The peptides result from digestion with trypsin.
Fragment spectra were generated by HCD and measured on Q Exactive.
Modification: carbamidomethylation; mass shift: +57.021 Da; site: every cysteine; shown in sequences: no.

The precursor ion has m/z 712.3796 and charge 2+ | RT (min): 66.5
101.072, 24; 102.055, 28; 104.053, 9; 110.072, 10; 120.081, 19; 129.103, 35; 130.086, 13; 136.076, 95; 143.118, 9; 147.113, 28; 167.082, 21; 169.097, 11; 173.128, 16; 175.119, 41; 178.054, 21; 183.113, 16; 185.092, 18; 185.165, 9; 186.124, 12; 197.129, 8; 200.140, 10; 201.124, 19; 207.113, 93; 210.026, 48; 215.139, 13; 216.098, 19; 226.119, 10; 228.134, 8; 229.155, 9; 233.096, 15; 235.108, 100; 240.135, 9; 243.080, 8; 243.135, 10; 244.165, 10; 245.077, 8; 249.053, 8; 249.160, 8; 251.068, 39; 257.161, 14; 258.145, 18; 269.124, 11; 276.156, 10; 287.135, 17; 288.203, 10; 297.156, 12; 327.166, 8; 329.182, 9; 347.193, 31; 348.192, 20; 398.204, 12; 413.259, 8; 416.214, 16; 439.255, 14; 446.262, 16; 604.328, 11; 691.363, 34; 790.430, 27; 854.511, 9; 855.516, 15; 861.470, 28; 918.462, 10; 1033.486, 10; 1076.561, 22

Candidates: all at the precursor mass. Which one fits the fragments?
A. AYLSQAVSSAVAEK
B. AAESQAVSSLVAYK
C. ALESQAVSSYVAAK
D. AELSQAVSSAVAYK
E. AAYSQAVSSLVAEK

(A)
Matched b and y fragment ions: 11 for A, 1 for B, 1 for C, 1 for D and 4 for E.

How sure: near certain, 99%
Fragment ions: 101.072 imm(Q), 102.055 imm(E), 129.103 y1-H2O+, 130.086 y1-NH3+, 136.076 imm(Y), 147.113 y1+, 173.128 internal-LS-CO, 183.113 internal-LS-H2O, 201.124 internal-LS, 207.113 a2+, 216.098 internal-SQ, 235.108 b2+, 258.145 y2-H2O+, 269.124 internal-SQA-H2O, 276.156 y2+, 287.135 internal-SQA, 329.182 y3-H2O+, 347.193 y3+, 348.192 b3+, 446.262 y4+, 604.328 y6+, 691.363 y7+, 790.430 y8+, 861.470 y9+, 1076.561 y11+